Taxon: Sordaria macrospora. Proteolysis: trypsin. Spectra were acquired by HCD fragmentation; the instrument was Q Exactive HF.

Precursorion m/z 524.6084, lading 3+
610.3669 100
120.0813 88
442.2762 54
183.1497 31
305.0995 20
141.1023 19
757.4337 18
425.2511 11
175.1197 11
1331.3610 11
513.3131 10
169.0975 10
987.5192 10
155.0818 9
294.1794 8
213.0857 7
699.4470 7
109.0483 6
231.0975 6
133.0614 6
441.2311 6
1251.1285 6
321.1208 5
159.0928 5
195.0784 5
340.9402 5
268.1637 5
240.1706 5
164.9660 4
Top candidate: (+42.01)-STSGPITEFPAPGLR [0.99]
Mods: acetylation on the N-terminus; Cleavages seen: 7 of 14; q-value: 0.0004; Protein match: Cupin type-2 domain-containing protein (SMACR_00526, A0A8S9A5J4); Location: 2-16; Taxon: Sordaria macrospora; Measured neutral mass: 1570.803 Da; Residues the ladder does not order: S1-T2, S3-I6, T7-E8, P12-L14
Fragment matches:
610.3669 100 y6
120.0813 88 immonium F
442.2762 54 y4
183.1497 31 unknown
305.0995 20 unknown
141.1023 19 internal PA-CO
757.4337 18 y7
425.2511 11 y4-NH3
175.1197 11 y1
1331.3610 11 unknown
513.3131 10 y5
169.0975 10 internal PA
987.5192 10 y9
155.0818 9 internal GP
294.1794 8 unknown
213.0857 7 b2-H2O
699.4470 7 unknown
109.0483 6 unknown
231.0975 6 b2
133.0614 6 unknown
441.2311 6 internal PITE
1251.1285 6 unknown
321.1208 5 unknown
159.0928 5 unknown
195.0784 5 unknown
340.9402 5 unknown
268.1637 5 internal GPI
240.1706 5 unknown
164.9660 4 unknown